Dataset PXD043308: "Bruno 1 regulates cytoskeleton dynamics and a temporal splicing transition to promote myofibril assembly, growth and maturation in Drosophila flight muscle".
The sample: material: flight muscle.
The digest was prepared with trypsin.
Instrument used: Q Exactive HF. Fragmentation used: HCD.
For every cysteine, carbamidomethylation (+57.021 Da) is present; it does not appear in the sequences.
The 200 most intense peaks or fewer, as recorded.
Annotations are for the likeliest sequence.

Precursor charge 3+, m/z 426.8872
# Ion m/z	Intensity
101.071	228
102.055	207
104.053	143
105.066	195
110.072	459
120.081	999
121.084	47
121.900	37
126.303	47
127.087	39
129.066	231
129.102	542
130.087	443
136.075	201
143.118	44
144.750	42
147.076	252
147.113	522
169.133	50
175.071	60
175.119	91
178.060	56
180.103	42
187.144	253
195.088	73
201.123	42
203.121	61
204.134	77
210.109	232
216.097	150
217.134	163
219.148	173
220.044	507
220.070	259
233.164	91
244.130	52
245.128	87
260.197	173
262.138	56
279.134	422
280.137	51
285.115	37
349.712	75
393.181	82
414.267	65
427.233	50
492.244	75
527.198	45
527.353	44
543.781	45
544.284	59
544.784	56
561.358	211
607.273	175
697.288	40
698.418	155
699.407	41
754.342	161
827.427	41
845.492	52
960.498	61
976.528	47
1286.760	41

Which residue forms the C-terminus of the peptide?
Lysine, symbol K.

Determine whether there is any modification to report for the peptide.
No modifications to list.

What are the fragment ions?
147.113 [y1 +K], 260.197 [y2 +L], 187.144 [y3^2+ +L], 561.358 [y5 +ST], 698.418 [y6 +H], 349.712 [y6^2+], 845.492 [y7 +F], 976.528 [y8 +M], 175.071 [b2 +SS], 129.102 [y1-18], 130.087 [y1-17], 544.284 [y9-17^2+], 285.115 [b3-18], 147.076 [a2], 216.097 [SQ internal], 101.071 [Q immonium], 104.053 [M immonium], 110.072 [H immonium], 120.081 [F immonium], 121.084 [F immonium 13C], 544.784 [y9-17^2+ 13C]

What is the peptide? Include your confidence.
SSQMFHSTLLK - 99%
Further peaks fit a co-eluting peptide: VFDVMDK/2 at m/z 427.21, with 262.138 [y2], 393.181 [y3], 492.244 [y4], 607.273 [y5], 754.342 [y6]